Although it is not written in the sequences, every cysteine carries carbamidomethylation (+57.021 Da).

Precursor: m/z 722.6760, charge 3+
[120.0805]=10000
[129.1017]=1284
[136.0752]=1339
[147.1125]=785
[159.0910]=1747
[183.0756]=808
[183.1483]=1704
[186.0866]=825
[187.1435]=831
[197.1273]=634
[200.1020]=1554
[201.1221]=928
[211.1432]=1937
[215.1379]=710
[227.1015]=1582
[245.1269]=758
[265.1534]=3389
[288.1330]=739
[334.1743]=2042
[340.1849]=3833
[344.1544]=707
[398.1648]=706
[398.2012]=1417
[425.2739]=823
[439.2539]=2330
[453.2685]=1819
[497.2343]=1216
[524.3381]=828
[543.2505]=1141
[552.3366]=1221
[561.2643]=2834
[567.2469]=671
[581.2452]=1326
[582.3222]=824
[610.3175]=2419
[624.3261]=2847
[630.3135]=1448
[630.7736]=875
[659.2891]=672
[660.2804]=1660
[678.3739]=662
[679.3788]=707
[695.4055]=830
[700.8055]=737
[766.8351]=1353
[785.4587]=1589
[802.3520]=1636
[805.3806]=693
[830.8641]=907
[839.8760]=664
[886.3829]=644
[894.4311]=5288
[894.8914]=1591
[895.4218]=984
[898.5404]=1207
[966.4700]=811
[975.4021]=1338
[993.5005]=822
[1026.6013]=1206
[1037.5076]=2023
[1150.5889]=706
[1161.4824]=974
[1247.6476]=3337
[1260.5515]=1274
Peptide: DGVHHNPSMWVGTNAGQIFV - 0.99
Mods: none
Formula: C96H140N28O28S
Calculated mass: 2165.0113 Da
Error: -2.3 ppm
Intensity explained: 32%
Bonds covered: 10 of 19
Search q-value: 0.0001
Protein: Lethal(2) giant larvae protein homolog 1-like isoform X1 (LOC116296285, A0A6P8I5D4)
Location: 713-732
Specificity: one end was not made by the enzyme
Stretches of unproven order: D1-N6, P7-M9, T13-N14, F19-V20
Matched peaks: 120.0805 (F immonium); 159.0910 (W immonium); 265.1534 (y(2)); 344.1544 (internal GTNA); 581.2452 (b(10)²⁺); 630.7736 (b(11)²⁺); 659.2891 (b(12)²⁺); 660.2804 (b(6)); 700.8055 (b(13)-H2O²⁺); 766.8351 (b(14)²⁺); 802.3520 (b(15)²⁺); 830.8641 (b(16)²⁺); 886.3829 (b(17)-NH3²⁺); 894.8914 (b(17)²⁺); 975.4021 (b(9)); 1161.4824 (b(10)); 1260.5515 (b(11))

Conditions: Species of origin: Actinia fragacea. Proteome survey of the sea anemone Actinia fragacea, comparing the venomous nematocyst extract with four tissues (acrorhagi, tentacles, mesenteric filaments, column) and mucus secretion. Nematocysts were isolated from pooled tentacles of specimen batches, and tissues and mucus were dissected from three specimens, to catalogue toxins, antimicrobial peptides and other bioactive proteins. Conditions of this sample: extract: SDT buffer protein extract, trypsin digest. The protease used was trypsin. Mass spectrometer Q Exactive HF, fragmentation HCD.